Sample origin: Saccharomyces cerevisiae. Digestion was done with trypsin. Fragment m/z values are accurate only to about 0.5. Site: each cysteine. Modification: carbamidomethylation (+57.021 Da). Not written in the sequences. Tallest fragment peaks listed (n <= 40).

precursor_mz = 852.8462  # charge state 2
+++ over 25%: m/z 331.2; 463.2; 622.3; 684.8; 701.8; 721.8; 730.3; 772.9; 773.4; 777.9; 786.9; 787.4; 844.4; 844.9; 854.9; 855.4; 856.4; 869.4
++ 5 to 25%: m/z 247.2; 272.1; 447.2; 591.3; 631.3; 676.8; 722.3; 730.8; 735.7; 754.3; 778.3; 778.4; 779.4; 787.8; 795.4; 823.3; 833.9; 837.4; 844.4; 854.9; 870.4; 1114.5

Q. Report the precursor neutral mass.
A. The neutral mass is 1703.678 Da, from (m/z − 1.00728) × 2.

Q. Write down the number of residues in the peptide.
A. 17 residues long.

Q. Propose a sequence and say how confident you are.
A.
1) SGHGNSVDDGSTQCGIN - 99%

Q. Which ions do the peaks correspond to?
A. 463.2 -> y4+, 591.3 -> y5+, 779.4 -> y7+, 754.3 -> b8+, 869.4 -> b9+, 1114.5 -> b12+, 701.8 -> b14++, 730.3 -> b15++, 786.9 -> b16++, 622.3 -> b7-NH3+, 870.4 -> b9+ M+1

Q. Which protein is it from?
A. Phospholipase D1 (SPO14, P36126), residues 1234 to 1250.

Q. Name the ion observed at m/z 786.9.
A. That's b16++ at m/z 786.9, in other words the first 16 residues (SGHGNSVDDGSTQCGI), charge 2+.

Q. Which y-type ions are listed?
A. y4, y5 and y7.

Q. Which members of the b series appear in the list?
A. b8, b9, b12, b14, b15 and b16.